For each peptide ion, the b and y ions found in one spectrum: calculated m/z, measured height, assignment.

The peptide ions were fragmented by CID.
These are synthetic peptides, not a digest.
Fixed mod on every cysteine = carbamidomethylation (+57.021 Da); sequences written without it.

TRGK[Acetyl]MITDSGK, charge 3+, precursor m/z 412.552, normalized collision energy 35
mass = 243.145 intensity = 8 id = b4++
mass = 254.124 intensity = 6 id = y5++
mass = 258.156 intensity = 2 id = b2
mass = 291.166 intensity = 5 id = y3
mass = 308.665 intensity = 17 id = b5++
mass = 310.666 intensity = 12 id = y6++
mass = 365.207 intensity = 56 id = b6++
mass = 376.186 intensity = 8 id = y7++
mass = 406.193 intensity = 100 id = y4
mass = 461.239 intensity = 1 id = y8++
mass = 473.245 intensity = 4 id = b8++
mass = 485.283 intensity = 12 id = b4
mass = 489.750 intensity = 4 id = y9++
mass = 507.241 intensity = 77 id = y5
mass = 545.271 intensity = 2 id = b10++
mass = 616.324 intensity = 22 id = b5
mass = 620.325 intensity = 20 id = y6
mass = 729.408 intensity = 4 id = b6
mass = 751.365 intensity = 4 id = y7

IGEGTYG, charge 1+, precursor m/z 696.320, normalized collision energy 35
mass = 239.103 intensity = 11 id = y2
mass = 300.155 intensity = 8 id = b3
mass = 340.150 intensity = 5 id = y3
mass = 357.177 intensity = 11 id = b4
mass = 397.172 intensity = 11 id = y4
mass = 458.225 intensity = 50 id = b5
mass = 526.214 intensity = 24 id = y5
mass = 583.236 intensity = 18 id = y6
mass = 621.288 intensity = 100 id = b6

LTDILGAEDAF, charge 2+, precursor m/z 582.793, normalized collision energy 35
mass = 166.086 intensity = 6 id = y1
mass = 237.123 intensity = 5 id = y2
mass = 330.166 intensity = 6 id = b3
mass = 352.150 intensity = 20 id = y3
mass = 443.250 intensity = 47 id = b4
mass = 481.193 intensity = 88 id = y4
mass = 552.230 intensity = 39 id = y5
mass = 556.334 intensity = 73 id = b5
mass = 609.251 intensity = 66 id = y6
mass = 613.356 intensity = 14 id = b6
mass = 684.393 intensity = 100 id = b7
mass = 722.336 intensity = 72 id = y7
mass = 813.435 intensity = 47 id = b8
mass = 835.420 intensity = 8 id = y8
mass = 928.462 intensity = 9 id = b9
mass = 950.447 intensity = 3 id = y9
mass = 999.499 intensity = 52 id = b10

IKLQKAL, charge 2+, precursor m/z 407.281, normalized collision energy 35
mass = 132.102 intensity = 10 id = y1
mass = 203.139 intensity = 7 id = y2
mass = 242.186 intensity = 49 id = b2
mass = 331.234 intensity = 14 id = y3
mass = 341.734 intensity = 29 id = b6++
mass = 350.739 intensity = 54 id = y6++
mass = 355.270 intensity = 7 id = b3
mass = 459.293 intensity = 11 id = y4
mass = 483.329 intensity = 2 id = b4
mass = 572.377 intensity = 100 id = y5
mass = 611.424 intensity = 11 id = b5
mass = 682.461 intensity = 12 id = b6
mass = 700.472 intensity = 11 id = y6

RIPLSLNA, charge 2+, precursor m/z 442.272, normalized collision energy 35
mass = 204.098 intensity = 20 id = y2
mass = 270.192 intensity = 25 id = b2
mass = 317.182 intensity = 6 id = y3
mass = 340.726 intensity = 21 id = b6++
mass = 397.748 intensity = 100 id = b7++
mass = 404.214 intensity = 6 id = y4
mass = 480.329 intensity = 15 id = b4
mass = 567.361 intensity = 19 id = b5
mass = 614.351 intensity = 20 id = y6
mass = 680.445 intensity = 45 id = b6
mass = 794.488 intensity = 4 id = b7

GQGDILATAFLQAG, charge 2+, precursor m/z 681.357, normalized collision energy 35
mass = 243.109 intensity = 4 id = b3
mass = 275.135 intensity = 15 id = y3
mass = 358.136 intensity = 4 id = b4
mass = 388.219 intensity = 24 id = y4
mass = 471.220 intensity = 30 id = b5
mass = 535.287 intensity = 65 id = y5
mass = 584.304 intensity = 59 id = b6
mass = 606.325 intensity = 72 id = y6
mass = 655.341 intensity = 100 id = b7
mass = 707.372 intensity = 78 id = y7
mass = 756.389 intensity = 67 id = b8
mass = 778.409 intensity = 61 id = y8
mass = 827.426 intensity = 59 id = b9
mass = 891.493 intensity = 43 id = y9
mass = 974.494 intensity = 50 id = b10
mass = 1004.578 intensity = 9 id = y10
mass = 1087.578 intensity = 43 id = b11
mass = 1119.604 intensity = 9 id = y11
mass = 1215.637 intensity = 63 id = b12

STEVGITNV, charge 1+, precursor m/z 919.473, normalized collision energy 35
mass = 318.130 intensity = 3 id = b3
mass = 333.177 intensity = 4 id = y3
mass = 417.198 intensity = 4 id = b4
mass = 446.261 intensity = 6 id = y4
mass = 474.219 intensity = 9 id = b5
mass = 503.282 intensity = 33 id = y5
mass = 587.304 intensity = 100 id = b6
mass = 602.351 intensity = 64 id = y6
mass = 688.351 intensity = 78 id = b7
mass = 731.393 intensity = 29 id = y7
mass = 802.394 intensity = 93 id = b8

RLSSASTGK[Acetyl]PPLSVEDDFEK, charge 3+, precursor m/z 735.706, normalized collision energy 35
mass = 465.754 intensity = 11 id = b9++
mass = 514.280 intensity = 3 id = b10++
mass = 515.294 intensity = 2 id = b5
mass = 562.807 intensity = 2 id = b11++
mass = 589.782 intensity = 3 id = y10++
mass = 602.326 intensity = 1 id = b6
mass = 619.349 intensity = 10 id = b12++
mass = 638.309 intensity = 100 id = y11++
mass = 653.278 intensity = 1 id = y5
mass = 662.865 intensity = 3 id = b13++
mass = 703.373 intensity = 6 id = b7
mass = 712.399 intensity = 2 id = b14++
mass = 723.362 intensity = 7 id = y12++
mass = 776.920 intensity = 12 id = b15++
mass = 782.320 intensity = 4 id = y6
mass = 802.396 intensity = 1 id = y14++
mass = 881.389 intensity = 3 id = y7
mass = 930.500 intensity = 55 id = b9
mass = 965.481 intensity = 1 id = b18++
mass = 968.421 intensity = 11 id = y8
mass = 1030.003 intensity = 2 id = b19++
mass = 1178.558 intensity = 4 id = y10
mass = 1275.610 intensity = 23 id = y11

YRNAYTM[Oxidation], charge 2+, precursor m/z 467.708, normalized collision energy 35
mass = 166.053 intensity = 31 id = y1
mass = 267.101 intensity = 75 id = y2
mass = 320.172 intensity = 10 id = b2
mass = 385.185 intensity = 3 id = b6++
mass = 430.164 intensity = 21 id = y3
mass = 434.215 intensity = 3 id = b3
mass = 501.201 intensity = 2 id = y4
mass = 505.252 intensity = 26 id = b4
mass = 615.244 intensity = 9 id = y5
mass = 668.315 intensity = 100 id = b5
mass = 769.363 intensity = 73 id = b6
mass = 771.345 intensity = 1 id = y6